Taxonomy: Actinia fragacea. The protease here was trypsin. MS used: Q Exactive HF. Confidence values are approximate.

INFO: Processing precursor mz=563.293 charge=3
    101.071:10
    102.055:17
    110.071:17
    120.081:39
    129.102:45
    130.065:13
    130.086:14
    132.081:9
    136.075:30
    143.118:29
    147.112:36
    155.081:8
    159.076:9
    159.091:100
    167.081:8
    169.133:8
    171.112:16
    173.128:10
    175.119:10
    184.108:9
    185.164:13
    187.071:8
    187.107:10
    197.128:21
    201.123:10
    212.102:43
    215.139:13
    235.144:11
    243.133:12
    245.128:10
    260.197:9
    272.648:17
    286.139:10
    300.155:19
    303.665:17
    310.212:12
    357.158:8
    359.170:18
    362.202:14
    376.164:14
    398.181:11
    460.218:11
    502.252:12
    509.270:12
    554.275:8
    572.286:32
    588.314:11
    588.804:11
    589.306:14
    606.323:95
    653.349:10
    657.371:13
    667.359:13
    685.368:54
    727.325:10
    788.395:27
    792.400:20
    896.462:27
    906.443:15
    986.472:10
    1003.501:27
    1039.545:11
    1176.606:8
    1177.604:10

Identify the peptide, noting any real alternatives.
KSC(+57.02)PVLPNWPFNTK
Conf.: 99%

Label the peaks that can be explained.
147.112 y1 | 362.202 y3 | 509.270 y4 | 606.323 y5 | 303.665 y5^2 | 792.400 y6 | 906.443 y7 | 1003.501 y8 | 502.252 y8^2 | 376.164 b3 | 572.286 b5 | 685.368 b6 | 896.462 b8 | 129.102 y1-H2O | 130.086 y1-NH3 | 588.314 y5-H2O | 986.472 y8-NH3 | 554.275 b5-H2O | 667.359 b6-H2O | 657.371 a6 | 169.133 internal-PV-CO | 184.108 internal-PN-CO | 197.128 internal-PV | 212.102 internal-PN | 245.128 internal-PF | 310.212 internal-PVL | 357.158 internal-C(+57.02)PV | 359.170 internal-PFN | 398.181 internal-PNW | 460.218 internal-PFNT | 120.081 Imm-F | 159.091 Imm-W

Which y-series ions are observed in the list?
y1, y3, y4, y5, y6, y7 and y8.